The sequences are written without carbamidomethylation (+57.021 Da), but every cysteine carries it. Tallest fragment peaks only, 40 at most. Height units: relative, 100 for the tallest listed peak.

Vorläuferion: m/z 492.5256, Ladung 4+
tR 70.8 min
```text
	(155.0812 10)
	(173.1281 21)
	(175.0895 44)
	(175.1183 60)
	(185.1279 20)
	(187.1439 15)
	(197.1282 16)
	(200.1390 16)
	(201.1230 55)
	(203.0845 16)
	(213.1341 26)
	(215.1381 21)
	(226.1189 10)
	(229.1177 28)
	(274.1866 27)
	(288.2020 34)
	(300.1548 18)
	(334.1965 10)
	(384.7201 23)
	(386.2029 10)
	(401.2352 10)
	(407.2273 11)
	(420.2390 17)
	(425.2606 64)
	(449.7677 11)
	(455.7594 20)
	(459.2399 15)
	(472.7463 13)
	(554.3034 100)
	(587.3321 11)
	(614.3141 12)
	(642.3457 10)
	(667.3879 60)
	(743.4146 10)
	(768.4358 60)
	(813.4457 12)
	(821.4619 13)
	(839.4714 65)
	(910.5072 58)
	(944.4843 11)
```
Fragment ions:
m/z 175.12: y1
m/z 288.20: y2
m/z 425.26: y3
m/z 213.13: y3(2+)
m/z 554.30: y4
m/z 667.39: y5
m/z 334.20: y5(2+)
m/z 768.44: y6
m/z 384.72: y6(2+)
m/z 839.47: y7
m/z 420.24: y7(2+)
m/z 910.51: y8
m/z 455.76: y8(2+)
m/z 203.08: b2
m/z 459.24: b5
m/z 587.33: b6
m/z 944.48: b9
m/z 472.75: b9(2+)
m/z 821.46: y7-H2O
m/z 175.09: a2
m/z 185.13: int. IA
m/z 187.14: int. TL-CO
m/z 197.13: int. TL-H2O
m/z 200.14: int. AK
m/z 201.12: int. ID-CO
m/z 215.14: int. TL
m/z 229.12: int. ID
m/z 300.15: int. DIA
m/z 386.20: int. GAKE
Rank 1: MAKGAKEIDIAATLEHLR
Est. probability: 99%
Modified residues: none
Formula: C85H147N25O26S
Calculated monoisotopic mass: 1966.0670 Da
Precursor mass error: +3.2 ppm
Protein match: Receptor-type tyrosine-protein phosphatase N2 (PTPRN2, Q92932)
Protein positions: 965-982
Neutral mass: 1966.073 Da
Order not shown by the fragments: M1-A2, K3-A5, E7-D9

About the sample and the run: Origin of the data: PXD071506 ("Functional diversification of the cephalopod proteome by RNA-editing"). The study covers Homo sapiens and Doryteuthis pealeii. Protein cleavage by trypsin. Instrument and fragmentation method: Orbitrap Exploris 480, HCD.